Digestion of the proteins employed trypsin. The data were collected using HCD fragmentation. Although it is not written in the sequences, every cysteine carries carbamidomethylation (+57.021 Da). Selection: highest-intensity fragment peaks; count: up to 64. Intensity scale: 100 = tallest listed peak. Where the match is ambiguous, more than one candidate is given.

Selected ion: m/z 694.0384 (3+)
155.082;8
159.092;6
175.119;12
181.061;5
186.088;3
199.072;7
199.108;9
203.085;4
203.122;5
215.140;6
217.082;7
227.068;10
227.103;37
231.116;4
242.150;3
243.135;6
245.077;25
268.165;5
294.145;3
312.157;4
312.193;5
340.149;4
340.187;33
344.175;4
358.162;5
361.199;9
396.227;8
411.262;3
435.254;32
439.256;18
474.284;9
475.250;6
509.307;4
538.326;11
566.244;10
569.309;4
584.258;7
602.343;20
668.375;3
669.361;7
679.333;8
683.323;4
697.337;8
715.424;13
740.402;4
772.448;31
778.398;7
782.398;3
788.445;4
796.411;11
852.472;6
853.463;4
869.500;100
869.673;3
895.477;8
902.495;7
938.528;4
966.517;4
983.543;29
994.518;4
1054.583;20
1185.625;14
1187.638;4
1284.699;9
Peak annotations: 175.119 [y1 +R] | 361.199 [y2 +W] | 474.284 [y3 +I] | 602.343 [y4 +Q] | 715.424 [y5 +L] | 772.448 [y6 +G] | 869.500 [y7 +P] | 435.254 [y7^2] | 983.543 [y8 +N] | 1054.583 [y9 +A] | 1185.625 [y10 +M] | 1284.699 [y11 +V] | 245.077 [b2 +ED] | 358.162 [b3 +L] | 584.258 [b5 +PE] | 697.337 [b6 +I] | 796.411 [b7 +V] | 895.477 [b8 +V] | 344.175 [y2-NH3] | 852.472 [y7-NH3] | 966.517 [y8-NH3] | 853.463 [y15-NH3^2] | 227.068 [b2-H2O] | 340.149 [b3-H2O] | 566.244 [b5-H2O] | 679.333 [b6-H2O] | 778.398 [b7-H2O] | 217.082 [a2] | 155.082 [internal-PG] | 186.088 [internal-AN] | 199.108 [internal-PE-CO] | 203.085 [internal-MA] | 203.122 [internal-VM-CO] | 215.140 [internal-EI-CO] | 227.103 [internal-PE] | 231.116 [internal-VM] | 242.150 [internal-LQ] | 243.135 [internal-EI] | 268.165 [internal-PGL] | 340.187 [internal-LPE] | 396.227 [internal-PGLQ] | 439.256 [internal-PEIV] | 509.307 [internal-PGLQI] | 538.326 [internal-PEIVV] | 669.361 [internal-PEIVVM] | 159.092 [W immonium]
ID: EDLPEIVVMANPGLQIWR 0.99
Modifications: none | Elemental formula: C94H150N24O27S | Monoisotopic mass: 2079.0823 Da | Matched intensity: 89% | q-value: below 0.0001